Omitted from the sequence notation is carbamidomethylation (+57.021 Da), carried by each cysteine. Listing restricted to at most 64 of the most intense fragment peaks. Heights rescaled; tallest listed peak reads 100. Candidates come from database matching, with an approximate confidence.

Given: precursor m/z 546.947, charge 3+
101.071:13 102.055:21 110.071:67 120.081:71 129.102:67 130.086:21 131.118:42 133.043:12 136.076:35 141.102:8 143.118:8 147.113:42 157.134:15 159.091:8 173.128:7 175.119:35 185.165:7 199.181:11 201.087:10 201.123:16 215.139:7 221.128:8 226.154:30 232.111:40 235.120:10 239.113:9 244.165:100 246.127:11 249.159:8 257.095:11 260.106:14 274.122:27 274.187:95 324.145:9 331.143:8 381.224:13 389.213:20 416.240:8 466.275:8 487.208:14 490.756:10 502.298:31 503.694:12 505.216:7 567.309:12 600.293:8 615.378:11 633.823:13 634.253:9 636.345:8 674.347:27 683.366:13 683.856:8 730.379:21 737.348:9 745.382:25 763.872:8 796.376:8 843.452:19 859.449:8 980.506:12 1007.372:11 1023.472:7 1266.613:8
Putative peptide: ICVANTHLYWHPK - very strong
Calculated monoisotopic mass: 1637.8137 Da
Matched intensity: 44%
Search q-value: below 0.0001
Source protein: 2',5'-phosphodiesterase 12 (PDE12, Q6L8Q7)
Observed mass: 1637.819 Da
Order not fixed by the main ion series: I1-C2, A4-T6, L8-Y9
Annotation: y2 244.165 | y1-H2O 129.102 | imm. H 110.071 | y1 147.113 | imm. Y 136.076 | y2-H2O 226.154 | b2 274.122 | y11-H2O 2+ 674.347 | y1-NH3 130.086 | y6 843.452 | internal YWH 487.208 | y3 381.224 | y10 2+ 633.823 | imm. C(cam) 133.043 | y7 980.506 | y4 567.309 | a2 246.127 | y7 2+ 490.756 | imm. W 159.091 | internal HLYW 600.293 | internal CVA 331.143 | b7 796.376

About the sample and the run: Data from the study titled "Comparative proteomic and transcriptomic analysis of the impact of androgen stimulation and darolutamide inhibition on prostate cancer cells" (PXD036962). Taxon: Homo sapiens. The sample: strain: VCaP; material: prostate cancer cell line. The protease used was trypsin. The spectra come from Q Exactive Plus, and fragmentation was by HCD.